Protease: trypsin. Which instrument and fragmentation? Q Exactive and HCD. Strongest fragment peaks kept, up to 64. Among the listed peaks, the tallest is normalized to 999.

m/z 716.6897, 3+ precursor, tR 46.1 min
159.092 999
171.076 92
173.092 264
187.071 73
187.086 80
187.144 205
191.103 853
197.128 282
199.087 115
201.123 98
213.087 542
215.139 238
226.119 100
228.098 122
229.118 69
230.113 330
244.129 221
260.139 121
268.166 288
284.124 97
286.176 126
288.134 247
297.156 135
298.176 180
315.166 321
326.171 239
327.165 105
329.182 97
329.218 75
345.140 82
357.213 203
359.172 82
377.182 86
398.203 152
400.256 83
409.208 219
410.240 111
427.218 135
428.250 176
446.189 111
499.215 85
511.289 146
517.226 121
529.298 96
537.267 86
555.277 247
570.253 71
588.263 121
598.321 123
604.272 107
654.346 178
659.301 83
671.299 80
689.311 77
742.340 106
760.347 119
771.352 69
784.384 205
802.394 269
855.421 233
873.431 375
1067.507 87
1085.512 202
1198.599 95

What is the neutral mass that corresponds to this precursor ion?
Evaluating 3 × (m/z − 1.00728) gives 2147.047 Da.

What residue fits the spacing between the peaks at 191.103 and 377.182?
The residue mass of tryptophan (W) is 186.079, which matches the gap of 186.079.

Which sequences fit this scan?
ITAAATSGEAPDITQVGSTWTA [very high, 99%]

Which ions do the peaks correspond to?
y2 191.103
y3 377.182
b2 215.139
b3 286.176
b4 357.213
b5 428.250
b6 529.298
b9 802.394
b10 873.431
b12 1085.512
b13 1198.599
y2-H2O 173.092
y3-H2O 359.172
y6-H2O 604.272
b2-H2O 197.128
b3-H2O 268.166
b5-H2O 410.240
b6-H2O 511.289
b7-H2O 598.321
b9-H2O 784.384
b10-H2O 855.421
b12-H2O 1067.507
a2 187.144
a4 329.218
a5 400.256
internal GE 187.071
internal DI-CO 201.123
internal PD 213.087
internal TAA-H2O 226.119
internal DI 229.118
internal TQ 230.113
internal TAA 244.129
internal TW-CO 260.139
internal APD 284.124
internal TW 288.134
internal TAAA 315.166
internal PDI 326.171
internal TQV 329.182
internal SGEA 345.140
internal PDIT 427.218
internal PDITQ 555.277
internal PDITQV 654.346
imm. W 159.092

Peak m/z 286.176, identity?
m/z 286.176 is b3: the first 3 residues (ITA), charge 1+.

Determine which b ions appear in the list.
b2, b3, b4, b5, b6, b9, b10, b12 and b13.

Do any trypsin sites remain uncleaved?
No missed sites.

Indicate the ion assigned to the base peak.
The peak at m/z 159.092 is assigned to imm. W, which represents the immonium ion of tryptophan.